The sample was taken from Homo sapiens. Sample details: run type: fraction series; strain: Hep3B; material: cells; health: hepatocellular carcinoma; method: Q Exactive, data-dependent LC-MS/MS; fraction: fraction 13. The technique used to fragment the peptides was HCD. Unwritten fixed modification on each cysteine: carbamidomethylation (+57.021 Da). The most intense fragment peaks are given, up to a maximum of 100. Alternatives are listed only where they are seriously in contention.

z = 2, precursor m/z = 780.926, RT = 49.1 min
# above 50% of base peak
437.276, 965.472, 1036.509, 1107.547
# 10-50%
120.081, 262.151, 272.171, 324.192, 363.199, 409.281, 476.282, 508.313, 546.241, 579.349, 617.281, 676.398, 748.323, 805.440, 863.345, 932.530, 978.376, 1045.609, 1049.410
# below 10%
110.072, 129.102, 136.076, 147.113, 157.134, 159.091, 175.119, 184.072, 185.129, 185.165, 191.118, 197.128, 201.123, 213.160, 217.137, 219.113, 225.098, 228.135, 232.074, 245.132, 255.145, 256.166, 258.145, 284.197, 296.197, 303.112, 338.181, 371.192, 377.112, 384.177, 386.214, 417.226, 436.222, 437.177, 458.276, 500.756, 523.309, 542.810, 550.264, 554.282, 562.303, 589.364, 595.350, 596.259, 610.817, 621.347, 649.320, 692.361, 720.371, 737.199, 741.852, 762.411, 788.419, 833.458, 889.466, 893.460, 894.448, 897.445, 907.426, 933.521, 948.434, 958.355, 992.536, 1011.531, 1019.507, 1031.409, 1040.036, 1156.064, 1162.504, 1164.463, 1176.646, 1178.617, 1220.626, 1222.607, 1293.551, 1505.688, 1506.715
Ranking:
1) QLVLAACESLLTSR	confident
Chemical formula: C66H117N19O22S
Calculated monoisotopic mass: 1559.8341 Da
Matched intensity: 62%
Backbone bonds with an ion: 11 of 13
Measured neutral mass: 1559.837 Da
Annotated peaks:
157.134,int LA-CO
175.119,y1
185.129,int LA
185.165,int LV-CO
201.123,int SL
213.160,int LV
232.074,int AC
256.166,int LAA
262.151,y2
284.197,int VLA
303.112,int AAC
324.192,b3-NH3
363.199,y3
377.112,int CES
437.276,b4-NH3
458.276,y4-H2O
476.282,y4
508.313,b5-NH3
554.282,y10(2+)
579.349,b6-NH3
589.364,y5
610.817,y11(2+)
676.398,y6
788.419,y7-NH3
805.440,y7
965.472,y8
1036.509,y9
1107.547,y10
1220.626,y11